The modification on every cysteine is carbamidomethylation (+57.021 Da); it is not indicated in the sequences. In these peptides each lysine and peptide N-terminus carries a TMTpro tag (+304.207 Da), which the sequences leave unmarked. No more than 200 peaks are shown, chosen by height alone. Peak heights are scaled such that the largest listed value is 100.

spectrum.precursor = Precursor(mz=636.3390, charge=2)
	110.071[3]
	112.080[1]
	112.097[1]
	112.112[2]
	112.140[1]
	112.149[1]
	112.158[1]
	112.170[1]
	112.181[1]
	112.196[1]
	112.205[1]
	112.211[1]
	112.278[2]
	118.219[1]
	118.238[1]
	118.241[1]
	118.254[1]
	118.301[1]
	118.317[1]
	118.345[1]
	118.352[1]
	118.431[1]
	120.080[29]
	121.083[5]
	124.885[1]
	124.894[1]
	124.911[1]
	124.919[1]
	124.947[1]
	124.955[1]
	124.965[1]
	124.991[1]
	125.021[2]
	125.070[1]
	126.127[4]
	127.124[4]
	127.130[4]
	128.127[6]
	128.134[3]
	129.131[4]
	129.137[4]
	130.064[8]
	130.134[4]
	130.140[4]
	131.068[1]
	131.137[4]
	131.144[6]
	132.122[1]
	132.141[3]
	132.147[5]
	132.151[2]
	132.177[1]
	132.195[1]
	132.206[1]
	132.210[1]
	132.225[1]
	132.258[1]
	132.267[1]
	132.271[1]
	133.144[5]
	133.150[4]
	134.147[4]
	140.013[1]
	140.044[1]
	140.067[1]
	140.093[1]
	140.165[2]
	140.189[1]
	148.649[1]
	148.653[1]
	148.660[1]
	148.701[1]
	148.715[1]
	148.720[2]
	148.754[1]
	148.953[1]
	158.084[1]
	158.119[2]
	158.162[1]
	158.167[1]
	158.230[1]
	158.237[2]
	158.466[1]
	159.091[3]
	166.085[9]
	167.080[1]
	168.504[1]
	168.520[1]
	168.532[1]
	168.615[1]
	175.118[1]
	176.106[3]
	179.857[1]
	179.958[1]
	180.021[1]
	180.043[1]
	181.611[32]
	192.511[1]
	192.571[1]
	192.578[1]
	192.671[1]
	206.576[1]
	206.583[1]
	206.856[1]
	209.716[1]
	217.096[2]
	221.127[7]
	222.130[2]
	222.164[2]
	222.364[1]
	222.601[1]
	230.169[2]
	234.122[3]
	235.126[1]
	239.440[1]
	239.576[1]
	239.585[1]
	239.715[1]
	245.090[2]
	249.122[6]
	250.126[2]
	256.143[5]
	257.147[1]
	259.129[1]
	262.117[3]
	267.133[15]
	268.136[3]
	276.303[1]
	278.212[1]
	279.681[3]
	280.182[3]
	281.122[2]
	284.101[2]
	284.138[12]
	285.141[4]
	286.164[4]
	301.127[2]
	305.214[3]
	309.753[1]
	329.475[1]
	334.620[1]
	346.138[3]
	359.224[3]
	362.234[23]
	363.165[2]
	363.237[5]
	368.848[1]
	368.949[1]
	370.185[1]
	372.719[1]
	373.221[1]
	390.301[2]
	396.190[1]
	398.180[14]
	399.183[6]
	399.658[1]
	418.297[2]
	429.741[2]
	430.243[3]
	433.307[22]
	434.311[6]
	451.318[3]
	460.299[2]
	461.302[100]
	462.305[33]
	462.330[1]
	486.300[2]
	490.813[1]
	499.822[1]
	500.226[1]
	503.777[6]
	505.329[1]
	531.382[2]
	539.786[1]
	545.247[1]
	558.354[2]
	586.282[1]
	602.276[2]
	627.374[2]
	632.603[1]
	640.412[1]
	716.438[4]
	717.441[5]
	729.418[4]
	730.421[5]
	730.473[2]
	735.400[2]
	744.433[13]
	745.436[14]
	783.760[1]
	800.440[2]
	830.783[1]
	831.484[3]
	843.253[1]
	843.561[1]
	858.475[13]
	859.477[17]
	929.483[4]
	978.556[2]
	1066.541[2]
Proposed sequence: GVPWNFTF
Reliability: 99%
Modifications: only the fixed ones | Formula: C57[13C]7H87N11[15N]2O14 | Explained intensity: 58% | Bond coverage: 7 of 7 | Organism: Homo sapiens | Observed mass: 1270.663 Da | Peptide ends: one end was not made by the enzyme | Residues the ladder does not order: none
Peak labels:
F immonium 120.080
F immonium 13C 121.083
reporter ion 126.127
reporter ion 127.124
reporter ion 127.130
reporter ion 128.127
reporter ion 128.134
reporter ion 129.131
reporter ion 129.137
reporter ion 130.134
reporter ion 130.140
reporter ion 131.137
reporter ion 131.144
reporter ion 132.141
reporter ion 132.147
reporter ion 132.151
reporter ion 133.144
reporter ion 133.150
reporter ion 134.147
W immonium 159.091
y1 166.085
internal NF-28 234.122
y2-18 249.122
y2-18 13C 250.126
internal PW-28 256.143
internal PW-28 13C 257.147
internal NF 262.117
y2 267.133
y2 13C 268.136
internal PW 284.138
internal PW 13C 285.141
internal WN 301.127
tag ion 305.214
b1 362.234
internal NFT 363.165
b1 13C 363.237
y3-18 396.190
internal PWN 398.180
internal PWN 13C 399.183
a2 433.307
a2 13C 434.311
b2 461.302
b2 13C 462.305
internal PWNF 545.247
b3 558.354
a4 716.438
b4 744.433
b5 858.475

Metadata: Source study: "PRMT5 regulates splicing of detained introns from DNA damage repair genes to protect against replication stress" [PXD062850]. Source species: Homo sapiens. Experimental condition: material: Merkel cell carcinoma cells. Protein digestion was performed with trypsin. Instrument and fragmentation method: Orbitrap Eclipse, HCD.